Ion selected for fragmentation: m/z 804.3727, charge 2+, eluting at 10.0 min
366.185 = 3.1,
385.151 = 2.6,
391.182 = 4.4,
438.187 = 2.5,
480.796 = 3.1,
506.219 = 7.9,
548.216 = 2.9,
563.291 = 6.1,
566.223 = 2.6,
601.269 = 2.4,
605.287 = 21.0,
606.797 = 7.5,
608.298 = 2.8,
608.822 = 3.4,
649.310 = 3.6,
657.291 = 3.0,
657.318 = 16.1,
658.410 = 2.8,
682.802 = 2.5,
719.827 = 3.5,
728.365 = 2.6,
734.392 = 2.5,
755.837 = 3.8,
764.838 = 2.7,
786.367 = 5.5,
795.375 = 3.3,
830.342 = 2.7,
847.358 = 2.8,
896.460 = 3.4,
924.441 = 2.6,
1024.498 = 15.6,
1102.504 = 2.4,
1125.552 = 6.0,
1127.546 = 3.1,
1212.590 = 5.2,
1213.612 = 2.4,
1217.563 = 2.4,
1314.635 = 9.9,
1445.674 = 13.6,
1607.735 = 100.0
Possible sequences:
- YMTSTQYKVDSER 0.99
PTMs: none
Formula: C68H106N18O25S
Theoretical neutral mass: 1606.7297 Da
Precursor error: +0.7 ppm
Share of listed intensity explained: 67%
Cleavages seen: 8 of 12
Protein match: Acid phosphatase 1 (LOC107783729, A0A1S3Z764)
Residues: 73-85
Neutral mass: 1606.731 Da
Order not shown by the fragments: Y1-M2, Y7-K8, S11-R13
Labelled peaks: precursor 1607.735, y(5) 605.287, y(11)^2 657.318, y(8) 1024.498, y(4) 506.219, y(10)^2 606.797, y(9)^2 563.291, y(9) 1125.552, y(10) 1212.590, y(7) 896.460, precursor-18^2 795.375, b(5)-18 566.223, b(10) 1217.563, b(9) 1102.504

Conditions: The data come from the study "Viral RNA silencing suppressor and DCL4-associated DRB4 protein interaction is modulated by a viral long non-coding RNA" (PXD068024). The sample is from Nicotiana benthamiana. Sample details: material: leaf; treatment: TurboID-EYFP-p14 (bait); extract: streptavidin enrichment of biotinylated proteins; dose: 200 µM biotin; time: 40 h post-infiltration plus 6 h biotin; method: timsTOF Pro 2, DDA. Proteins were digested with trypsin.